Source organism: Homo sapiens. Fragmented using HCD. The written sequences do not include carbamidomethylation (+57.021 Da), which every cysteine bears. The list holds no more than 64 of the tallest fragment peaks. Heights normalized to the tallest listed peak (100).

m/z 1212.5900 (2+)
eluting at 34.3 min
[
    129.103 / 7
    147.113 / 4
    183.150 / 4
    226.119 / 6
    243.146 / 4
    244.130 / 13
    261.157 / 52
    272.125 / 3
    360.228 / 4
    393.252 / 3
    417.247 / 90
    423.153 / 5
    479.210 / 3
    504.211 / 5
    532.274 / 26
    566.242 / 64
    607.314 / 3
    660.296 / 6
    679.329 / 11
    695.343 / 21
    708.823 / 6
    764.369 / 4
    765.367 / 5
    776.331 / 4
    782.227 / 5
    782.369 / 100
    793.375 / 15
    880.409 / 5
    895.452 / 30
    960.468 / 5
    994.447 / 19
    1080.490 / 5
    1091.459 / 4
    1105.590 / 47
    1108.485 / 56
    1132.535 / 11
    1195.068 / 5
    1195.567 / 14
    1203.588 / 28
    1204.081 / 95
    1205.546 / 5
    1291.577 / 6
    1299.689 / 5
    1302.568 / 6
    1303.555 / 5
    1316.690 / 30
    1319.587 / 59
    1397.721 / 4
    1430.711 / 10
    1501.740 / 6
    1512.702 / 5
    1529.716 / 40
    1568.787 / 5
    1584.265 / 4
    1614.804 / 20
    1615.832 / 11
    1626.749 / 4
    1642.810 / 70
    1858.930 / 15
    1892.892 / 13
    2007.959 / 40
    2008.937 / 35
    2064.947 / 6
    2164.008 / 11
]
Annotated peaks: y1 +K = 147.113, y2 +N = 261.157, y3 +V = 360.228, y4 +G = 417.247, y5 +D = 532.274, y6 +Y = 695.343, y7 +S = 782.369, y8 +I = 895.452, y10 +PI = 1105.590, y12 +PN = 1316.690, y13 +N = 1430.711, y17 = 1858.930, b4 = 566.242, b5 +L = 679.329, b6 +N = 793.375, b7 +S = 880.409, b8 +N = 994.447, b9 +N = 1108.485, b10 +P = 1205.546, b11 +N = 1319.587, b11^2+ = 660.296, b12^2+ +P = 708.823, b13 +I = 1529.716, b13^2+ = 765.367, b14 +I = 1642.810, b16 +SY = 1892.892, b17 +D = 2007.959, b18 +G = 2064.947, b19 +V = 2164.008, y1-H2O = 129.103, y2-H2O = 243.146, y2-NH3 = 244.130, y7-H2O = 764.369, y15-NH3 = 1614.804, b6-NH3 = 776.331, b9-NH3 = 1091.459, b11-NH3 = 1302.568, b13-NH3 = 1512.702, a9 = 1080.490, precursor-H2O^2+ = 1203.588, precursor-NH3^2+ = 1204.081, internal DGV = 272.125, internal SYDG = 423.153
Putative peptide: RMYDLNSNNPNPIISYDGVNK
Confidence: almost certain
Formula: C104H162N30O35S | Theoretical neutral mass: 2423.1540 Da | Precursor error: +4.7 ppm | Explained intensity: 88% | Backbone bonds with an ion: 17 of 20 | Protein: Target of rapamycin complex subunit LST8 (MLST8, Q9BVC4) | Residues: 66-86 | Neutral mass: 2423.165 Da